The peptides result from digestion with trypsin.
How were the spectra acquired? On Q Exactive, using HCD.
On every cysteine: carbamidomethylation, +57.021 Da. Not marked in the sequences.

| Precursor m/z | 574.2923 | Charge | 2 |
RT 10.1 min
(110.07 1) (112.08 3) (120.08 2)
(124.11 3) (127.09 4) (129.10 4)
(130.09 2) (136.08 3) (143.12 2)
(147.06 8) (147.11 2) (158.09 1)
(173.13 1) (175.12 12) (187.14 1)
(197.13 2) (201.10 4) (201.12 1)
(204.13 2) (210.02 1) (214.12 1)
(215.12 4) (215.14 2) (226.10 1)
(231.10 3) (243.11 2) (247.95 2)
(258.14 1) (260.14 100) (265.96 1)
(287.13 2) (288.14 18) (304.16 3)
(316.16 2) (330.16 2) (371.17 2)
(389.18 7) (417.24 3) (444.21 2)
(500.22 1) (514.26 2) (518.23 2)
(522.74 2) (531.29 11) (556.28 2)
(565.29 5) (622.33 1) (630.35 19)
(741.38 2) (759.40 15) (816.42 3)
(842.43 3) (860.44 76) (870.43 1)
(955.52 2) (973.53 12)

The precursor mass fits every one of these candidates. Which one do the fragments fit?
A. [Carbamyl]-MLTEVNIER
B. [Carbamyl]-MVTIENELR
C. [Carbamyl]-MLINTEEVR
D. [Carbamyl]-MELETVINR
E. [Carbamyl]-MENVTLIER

Select A ([Carbamyl]-MLTEVNIER). Totals of matched b and y ions: 11 for A, 4 for B, 4 for C, 2 for D and 4 for E.

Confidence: high
Matched peaks: y1 175.12; y2 304.16; y3 417.24; y4 531.29; y5 630.35; y6 759.40; y7 860.44; y8 973.53; b2 288.14; b3 389.18; b4 518.23; y1-NH3 158.09; y2-NH3 287.13; y4-NH3 514.26; y6-H2O 741.38; y7-H2O 842.43; y8-H2O 955.52; b3-H2O 371.17; b4-H2O 500.22; a1 147.06; a2 260.14; precursor-H2O²⁺ 565.29; int. LT-CO 187.14; int. LT-H2O 197.13; int. VN 214.12; int. LT 215.14; int. TE 231.10; int. TEV 330.16; int. TEVN 444.21